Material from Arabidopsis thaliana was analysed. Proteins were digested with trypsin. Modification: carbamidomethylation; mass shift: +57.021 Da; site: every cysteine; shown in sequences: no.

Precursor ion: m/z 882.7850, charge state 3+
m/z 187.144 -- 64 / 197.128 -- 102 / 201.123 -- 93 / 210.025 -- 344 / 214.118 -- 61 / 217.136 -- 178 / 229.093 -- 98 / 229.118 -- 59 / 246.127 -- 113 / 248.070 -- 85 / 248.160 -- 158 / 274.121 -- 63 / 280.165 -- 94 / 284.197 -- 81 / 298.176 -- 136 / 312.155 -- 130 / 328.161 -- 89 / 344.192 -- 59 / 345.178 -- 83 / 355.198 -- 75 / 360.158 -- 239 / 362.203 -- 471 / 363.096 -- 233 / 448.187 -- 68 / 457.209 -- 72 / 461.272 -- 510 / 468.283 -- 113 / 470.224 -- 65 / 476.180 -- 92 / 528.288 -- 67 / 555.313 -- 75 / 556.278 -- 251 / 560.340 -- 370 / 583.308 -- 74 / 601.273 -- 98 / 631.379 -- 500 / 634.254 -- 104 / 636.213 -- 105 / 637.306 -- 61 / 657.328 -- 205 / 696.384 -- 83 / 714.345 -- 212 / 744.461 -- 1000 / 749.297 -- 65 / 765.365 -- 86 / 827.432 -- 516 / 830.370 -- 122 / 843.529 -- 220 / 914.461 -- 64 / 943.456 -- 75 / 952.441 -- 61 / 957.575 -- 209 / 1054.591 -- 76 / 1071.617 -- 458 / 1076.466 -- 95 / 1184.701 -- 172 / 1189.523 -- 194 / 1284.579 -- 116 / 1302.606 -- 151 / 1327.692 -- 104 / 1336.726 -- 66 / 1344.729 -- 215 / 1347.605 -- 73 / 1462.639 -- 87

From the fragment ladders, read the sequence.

A neutral mass of 2645.333 Da follows from the precursor at m/z 882.7850 with charge 3+.

y series, C-terminal residue first, counted from water plus a proton (19.018):
y2 248.160: +229.142 = maybe K + T; order not shown
y3 362.203: +114.043 = N
y4 461.272: +99.069 = V
y5 560.340: +99.068 = V
y6 631.379: +71.039 = A
y7 744.461: +113.082 = L/I
y8 843.529: +99.068 = V
y9 957.575: +114.046 = N
y10 1071.617: +114.042 = N
y11 1184.701: +113.084 = L/I
y12 1344.729: +160.028 = C(+57.02)
What is left from the last y ion to MH+: 1301.61 = residues not identified by this step

b-ion ladder, read starting at the N-terminus, from a single proton (1.007):
b? 360.158: +359.151 = residues not identified by this step
b? 457.209: +97.051 = P
b? 556.278: +99.069 = V
b? 657.328: +101.050 = T
b? 714.345: +57.017 = G
b? 827.432: +113.087 = L/I
b? 914.461: +87.029 = S
b? 1189.523: +275.062 = maybe C(+57.02) + D; order not shown
b? 1302.606: +113.083 = L/I
b? 1462.639: +160.033 = C(+57.02)

Together the steps give <gap 359.151>PVTGLS<gap 275.062>LCLNNVLAVVN<gap 229.142>, with each open stretch written as its mass. L is written for L/I.

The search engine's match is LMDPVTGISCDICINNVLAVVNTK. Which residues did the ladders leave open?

Gap 359.151 -> LMD (359.151)
Gap 275.062 -> C[Carbamidomethyl]D (275.058)
Gap 229.142 -> TK (229.143)
The peptide's calculated mass is 2645.323 Da.

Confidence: confident
Fragment ions: 248.160 is y2; 362.203 is y3; 461.272 is y4; 560.340 is y5; 631.379 is y6; 744.461 is y7; 843.529 is y8; 957.575 is y9; 1071.617 is y10; 1184.701 is y11; 1344.729 is y12; 360.158 is b3; 457.209 is b4; 556.278 is b5; 657.328 is b6; 714.345 is b7; 827.432 is b8; 914.461 is b9; 1189.523 is b11; 1302.606 is b12; 1462.639 is b13; 344.192 is y3-H2O; 345.178 is y3-NH3; 1054.591 is y10-NH3; 1327.692 is y12-NH3; 217.136 is a2; 528.288 is a5; 197.128 is int(PV); 201.123 is int(VT); 214.118 is int(NV); 229.093 is int(NN); 229.118 is int(DI); 246.127 is int(IC-CO); 248.070 is int(SC); 274.121 is int(IC); 280.165 is int(PVT-H2O); 284.197 is int(VLA); 298.176 is int(PVT); 312.155 is int(DPV); 328.161 is int(NNV); 355.198 is int(PVTG); 363.096 is int(SCD); 468.283 is int(PVTGI); 476.180 is int(ISCD); 555.313 is int(PVTGIS)